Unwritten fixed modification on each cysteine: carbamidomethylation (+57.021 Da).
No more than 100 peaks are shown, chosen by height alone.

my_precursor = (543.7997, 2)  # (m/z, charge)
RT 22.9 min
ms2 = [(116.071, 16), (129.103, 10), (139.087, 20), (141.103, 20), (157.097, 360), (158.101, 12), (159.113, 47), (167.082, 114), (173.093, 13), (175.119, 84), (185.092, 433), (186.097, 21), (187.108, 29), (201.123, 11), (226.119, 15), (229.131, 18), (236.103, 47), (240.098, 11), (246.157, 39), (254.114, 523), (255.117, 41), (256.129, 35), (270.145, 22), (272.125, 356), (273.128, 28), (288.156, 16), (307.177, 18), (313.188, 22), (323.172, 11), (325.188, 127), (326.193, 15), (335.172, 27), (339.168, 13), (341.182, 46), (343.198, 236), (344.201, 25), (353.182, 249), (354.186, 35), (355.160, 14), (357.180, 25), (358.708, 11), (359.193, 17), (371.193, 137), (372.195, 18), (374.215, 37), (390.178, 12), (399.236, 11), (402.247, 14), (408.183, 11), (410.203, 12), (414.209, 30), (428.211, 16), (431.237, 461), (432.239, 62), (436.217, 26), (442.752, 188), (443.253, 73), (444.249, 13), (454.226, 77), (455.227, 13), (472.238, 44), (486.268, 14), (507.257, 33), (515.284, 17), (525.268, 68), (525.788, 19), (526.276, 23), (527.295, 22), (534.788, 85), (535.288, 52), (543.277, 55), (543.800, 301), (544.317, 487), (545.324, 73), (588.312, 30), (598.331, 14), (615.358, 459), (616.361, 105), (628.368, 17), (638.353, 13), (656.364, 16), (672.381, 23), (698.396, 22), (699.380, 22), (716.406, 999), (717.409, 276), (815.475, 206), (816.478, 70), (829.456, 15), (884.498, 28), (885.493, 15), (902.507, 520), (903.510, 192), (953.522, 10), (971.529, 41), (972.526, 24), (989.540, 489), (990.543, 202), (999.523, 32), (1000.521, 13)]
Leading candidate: PSSVTALGQAR (confidence 99%)
Calculated monoisotopic mass: 1085.5829 Da
Intensity explained: 84%
Precursor neutral mass: 1085.585 Da
Residues the ladder does not order: A6-L7
Peak assignments:
| m/z | ion |
|---|---|
| 716.406 | y7 |
| 254.114 | b3-H2O |
| 902.507 | y9 |
| 989.540 | y10 |
| 431.237 | y4 |
| 615.358 | y6 |
| 185.092 | b2 |
| 157.097 | a2 |
| 272.125 | b3 |
| 543.800 | p++ |
| 717.409 | y7 M+1 |
| 353.182 | b4-H2O |
| 343.198 | a4 |
| 815.475 | y8 |
| 990.543 | y10 M+1 |
| 903.510 | y9 M+1 |
| 442.752 | y9-H2O++ |
| 371.193 | b4 |
| 167.082 | b2-H2O |
| 616.361 | y6 M+1 |
| 175.119 | y1 |
| 454.226 | b5-H2O |
| 443.253 | y9-H2O++ M+1 |
| 816.478 | y8 M+1 |
| 525.268 | b6-H2O |
| 432.239 | y4 M+1 |
| 159.113 | int. SV-CO |
| 472.238 | b5 |
| 255.117 | b3-H2O M+1 |
| 971.529 | y10-H2O |
| 246.157 | y2 |
| 374.215 | y3 |
| 354.186 | b4-H2O M+1 |
| 414.209 | y4-NH3 |
| 187.108 | int. SV |
| 273.128 | b3 M+1 |
| 884.498 | y9-H2O |
| 344.201 | a4 M+1 |
| 972.526 | y10-H2O M+1 |
| 526.276 | b6-H2O M+1 |
| 699.380 | y7-NH3 |
| 270.145 | int. SVT-H2O |
| 527.295 | y5-NH3 |
| 698.396 | y7-H2O |
| 186.097 | b2 M+1 |
| 229.131 | y2-NH3 |
| 372.195 | b4 M+1 |
| 359.193 | int. SVTA |
| 628.368 | a7 |
| 656.364 | b7 |
| 288.156 | int. SVT |
| 885.493 | y9-H2O M+1 |
| 598.331 | y6-NH3 |
| 486.268 | y10-H2O++ |
| 638.353 | b7-H2O |
| 455.227 | b5-H2O M+1 |
| 173.093 | int. TA |
| 444.249 | a5 |
| 158.101 | a2 M+1 |
| 358.708 | y7++ |
| 399.236 | y8-H2O++ |
| 201.123 | int. VT |

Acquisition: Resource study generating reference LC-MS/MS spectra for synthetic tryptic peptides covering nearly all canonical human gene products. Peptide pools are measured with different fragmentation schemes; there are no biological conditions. Fragmentation | HCD. Material: synthetic peptides.